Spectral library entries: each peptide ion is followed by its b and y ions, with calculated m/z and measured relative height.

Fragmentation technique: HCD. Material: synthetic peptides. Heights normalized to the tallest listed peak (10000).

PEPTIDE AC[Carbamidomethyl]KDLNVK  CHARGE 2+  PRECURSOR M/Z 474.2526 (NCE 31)
147.113 / 4814 "y1"; 232.075 / 3147 "b2"; 246.181 / 926 "y2"; 358.719 / 741 "y6++"; 438.734 / 10000 "y7++"; 473.308 / 3147 "y4";
588.335 / 4260 "y5"; 702.324 / 926 "b6"; 716.430 / 8706 "y6"; 801.392 / 555 "b7"

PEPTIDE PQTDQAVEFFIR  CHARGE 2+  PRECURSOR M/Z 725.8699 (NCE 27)
175.119 / 1428 "y1"; 226.119 / 10000 "b2"; 288.203 / 476 "y2"; 327.166 / 1904 "b3"; 435.271 / 952 "y3"; 442.193 / 2380 "b4";
570.252 / 952 "b5"; 582.340 / 1428 "y4"; 641.289 / 952 "b6"; 711.382 / 2380 "y5"; 810.451 / 1428 "y6"; 881.488 / 1904 "y7";
1009.547 / 952 "y8"; 1124.573 / 952 "y9"; 1225.621 / 2380 "y10"

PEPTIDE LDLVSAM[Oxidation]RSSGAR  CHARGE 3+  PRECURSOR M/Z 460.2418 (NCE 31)
175.119 / 1936 "y1"; 229.118 / 5806 "b2"; 317.175 / 161 "y6++"; 342.202 / 1613 "b3"; 390.210 / 484 "y4"; 426.211 / 806 "y8++";
469.727 / 10000 "y9++"; 477.242 / 645 "y5"; 519.261 / 6934 "y10++"; 567.285 / 161 "b11++"; 575.803 / 8872 "y11++"; 633.317 / 7905 "y12++"

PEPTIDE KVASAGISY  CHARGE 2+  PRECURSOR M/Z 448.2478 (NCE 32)
182.081 / 10000 "y1"; 228.171 / 200 "b2"; 269.113 / 7002 "y2"; 299.208 / 500 "b3"; 357.711 / 200 "b8++"; 457.277 / 400 "b5";
514.298 / 2700 "b6"; 627.382 / 2400 "b7"; 714.414 / 700 "b8"

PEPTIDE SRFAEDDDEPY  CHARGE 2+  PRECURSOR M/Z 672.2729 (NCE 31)
182.081 / 400 "y1"; 244.140 / 200 "b2"; 279.134 / 10000 "y2"; 462.246 / 200 "b4"; 591.289 / 400 "b5"; 706.315 / 600 "b6";
821.342 / 600 "b7"; 936.369 / 3000 "b8"; 1065.412 / 4600 "b9"

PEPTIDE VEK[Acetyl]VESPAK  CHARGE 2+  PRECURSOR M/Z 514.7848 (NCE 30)
147.113 / 800 "y1"; 218.150 / 300 "y2"; 229.118 / 4099 "b2"; 315.203 / 3000 "y3"; 399.224 / 4800 "b3"; 400.729 / 3601 "y7++";
402.235 / 3401 "y4"; 465.251 / 1600 "y8++"; 498.292 / 500 "b4"; 531.277 / 5298 "y5"; 627.335 / 100 "b5"; 630.346 / 7900 "y6";
714.367 / 100 "b6"; 800.451 / 10000 "y7"; 929.494 / 2800 "y8"